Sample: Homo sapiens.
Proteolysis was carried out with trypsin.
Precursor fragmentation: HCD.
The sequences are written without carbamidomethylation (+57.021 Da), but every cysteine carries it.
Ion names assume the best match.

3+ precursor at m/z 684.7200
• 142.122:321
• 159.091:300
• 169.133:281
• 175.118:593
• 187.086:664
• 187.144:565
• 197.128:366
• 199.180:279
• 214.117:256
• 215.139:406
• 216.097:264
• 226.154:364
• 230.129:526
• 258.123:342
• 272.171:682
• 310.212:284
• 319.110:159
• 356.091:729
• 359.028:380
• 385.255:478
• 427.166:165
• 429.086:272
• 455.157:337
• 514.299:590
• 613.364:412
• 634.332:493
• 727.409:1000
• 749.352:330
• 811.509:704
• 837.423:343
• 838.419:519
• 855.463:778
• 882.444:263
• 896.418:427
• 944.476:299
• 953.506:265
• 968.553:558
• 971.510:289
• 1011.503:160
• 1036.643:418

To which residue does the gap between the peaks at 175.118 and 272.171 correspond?
Gap 97.053: proline (P), residue mass 97.053.

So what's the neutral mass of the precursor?
It is 2051.138 Da, since (m/z − 1.00728) × 3 gives that value.

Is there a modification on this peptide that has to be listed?
No reportable modification.

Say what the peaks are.
175.118 = y1+, 187.144 = a2+, 197.128 = b2-H2O+, 214.117 = internal NV, 215.139 = b2+, 216.097 = internal SQ, 272.171 = y2+, 310.212 = b3-H2O+, 385.255 = y3+, 514.299 = y4+, 613.364 = y5+, 727.409 = y6+, 855.463 = y7+, 953.506 = b10-H2O+, 968.553 = y8+, 971.510 = b10+

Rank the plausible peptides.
{"LTLASQTNAALLQNVELPR": "99%"}

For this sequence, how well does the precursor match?
The m/z should be 684.7198 in theory, so the error is +0.3 ppm.

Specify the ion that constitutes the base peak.
The ion at m/z 727.409 is y6+, corresponding to the last 6 residues (NVELPR), charge 1+.

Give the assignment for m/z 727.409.
It is y6+ at m/z 727.409: the last 6 residues (NVELPR), charge 1+.

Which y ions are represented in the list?
y1, y2, y3, y4, y5, y6, y7 and y8.